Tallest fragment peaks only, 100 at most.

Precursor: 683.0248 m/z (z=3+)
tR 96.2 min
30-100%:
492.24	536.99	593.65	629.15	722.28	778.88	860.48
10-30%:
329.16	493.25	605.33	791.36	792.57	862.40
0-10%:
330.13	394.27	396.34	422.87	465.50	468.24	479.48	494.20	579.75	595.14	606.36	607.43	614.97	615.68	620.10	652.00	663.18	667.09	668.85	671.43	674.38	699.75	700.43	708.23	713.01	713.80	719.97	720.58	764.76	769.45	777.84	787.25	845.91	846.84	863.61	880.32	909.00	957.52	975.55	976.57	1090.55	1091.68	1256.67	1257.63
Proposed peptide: [+229.1629]-THGFDGLDLAWLYPGR
How sure: very high
Could also be: none in contention
Modified residues: a TMT 6/10/11-plex tag on the N-terminus | Elemental formula: C93[13C]4H140N23[15N]O25 | Mass error: -0.0 ppm | Explained intensity: 76% | Protein's organism: Homo sapiens
Explained peaks:
629.15 b10++
778.88 b12++
722.28 b11++
593.65 b9++
492.24 y4
536.99 b8++
791.36 y6
605.33 y5
493.25 y4 isotope
329.16 y3
862.40 y7
606.36 y5 isotope
422.87 b6++
394.27 b5++
975.55 y8
1090.55 y9

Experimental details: The origin of the sample is Homo sapiens. Digested with trypsin. MS instrument: Orbitrap Fusion Lumos | fragmentation: CID. MS2 resolution: low (0.5 m/z tolerance).